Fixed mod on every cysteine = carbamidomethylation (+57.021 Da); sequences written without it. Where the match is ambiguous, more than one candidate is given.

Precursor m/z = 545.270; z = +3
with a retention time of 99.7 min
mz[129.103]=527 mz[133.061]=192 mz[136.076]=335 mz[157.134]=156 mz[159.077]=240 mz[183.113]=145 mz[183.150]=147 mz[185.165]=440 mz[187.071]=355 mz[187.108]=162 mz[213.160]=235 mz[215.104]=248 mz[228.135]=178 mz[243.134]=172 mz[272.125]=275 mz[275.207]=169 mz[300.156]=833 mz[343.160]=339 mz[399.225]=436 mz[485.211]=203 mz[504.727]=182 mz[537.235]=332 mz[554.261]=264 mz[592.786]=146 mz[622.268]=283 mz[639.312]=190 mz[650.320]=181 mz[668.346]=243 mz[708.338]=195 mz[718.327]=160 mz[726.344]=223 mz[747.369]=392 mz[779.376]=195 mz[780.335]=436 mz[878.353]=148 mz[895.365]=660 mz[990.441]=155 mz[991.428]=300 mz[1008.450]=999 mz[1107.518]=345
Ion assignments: [(133.061, "y1"), (485.211, "y5"), (622.268, "y6"), (780.335, "y8"), (895.365, "y9"), (1008.450, "y10"), (504.727, "y10²⁺"), (1107.518, "y11"), (554.261, "y11²⁺"), (228.135, "b3"), (343.160, "b4"), (187.071, "y2-NH3"), (990.441, "y10-H2O"), (991.428, "y10-NH3"), (159.077, "internal SA"), (185.165, "internal LV-CO"), (187.108, "internal VD-CO"), (213.160, "internal LV"), (215.104, "internal VD"), (272.125, "internal GVD"), (300.156, "internal DAL"), (399.225, "internal VDAL")]
Putative peptide: AGVDALVLDSAHGHSAN
Reliability: 99%
Other candidates: none
Mods: none; Chemical formula: C68H108N22O25; Calculated mass: 1632.7856 Da; Intensity explained: 66%; Backbone bonds with an ion: 9 of 16; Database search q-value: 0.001; Measured neutral mass: 1632.788 Da; Termini: one end was not made by the enzyme; Order not fixed by the main ion series: A1-V3, A5-L6, S10-A11, G13-A16

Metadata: Conditions of this sample: organism: Helicobacter pylori. Cleaved with trypsin.